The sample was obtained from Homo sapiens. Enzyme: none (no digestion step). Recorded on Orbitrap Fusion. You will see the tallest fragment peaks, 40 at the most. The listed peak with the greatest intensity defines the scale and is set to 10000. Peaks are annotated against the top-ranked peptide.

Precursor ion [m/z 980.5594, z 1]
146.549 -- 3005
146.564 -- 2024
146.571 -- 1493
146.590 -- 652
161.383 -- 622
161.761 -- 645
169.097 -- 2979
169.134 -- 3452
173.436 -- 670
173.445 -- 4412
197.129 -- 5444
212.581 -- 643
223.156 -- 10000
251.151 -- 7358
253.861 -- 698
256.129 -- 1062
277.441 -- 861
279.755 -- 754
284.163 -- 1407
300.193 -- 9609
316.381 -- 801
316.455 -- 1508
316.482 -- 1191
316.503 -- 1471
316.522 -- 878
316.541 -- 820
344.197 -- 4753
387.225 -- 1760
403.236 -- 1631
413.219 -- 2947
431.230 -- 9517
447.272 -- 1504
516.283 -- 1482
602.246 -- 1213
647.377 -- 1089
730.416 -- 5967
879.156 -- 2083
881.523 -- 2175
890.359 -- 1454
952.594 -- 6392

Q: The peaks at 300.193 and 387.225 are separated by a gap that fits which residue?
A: Taking the difference yields 87.032, in agreement with serine (S), residue mass 87.032.

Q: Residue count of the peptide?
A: Residue count: 9.

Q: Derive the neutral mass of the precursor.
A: Subtract 1.00728 from the m/z and multiply the result by 1: 979.552 Da.

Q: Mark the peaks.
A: 300.193 [y3 +PAL], 387.225 [y4 +S], 730.416 [y7 +PVF], 251.151 [b2 +HI], 447.272 [b4 +PV], 516.283 [y5-18], 223.156 [a2], 256.129 [int SPA], 344.197 [int PVF], 431.230 [int PVFS]

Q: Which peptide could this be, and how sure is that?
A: HIPVFSPAL
Conf.: highly likely
Other contenders: n/a

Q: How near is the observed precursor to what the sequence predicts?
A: Referenced to the computed m/z of 980.5564, the error is +3.1 ppm.

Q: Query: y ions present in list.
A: y3, y4 and y7.

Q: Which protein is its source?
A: Deoxyhypusine synthase (DHPS, P49366), residues 228 to 236.

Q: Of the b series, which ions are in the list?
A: b2 and b4.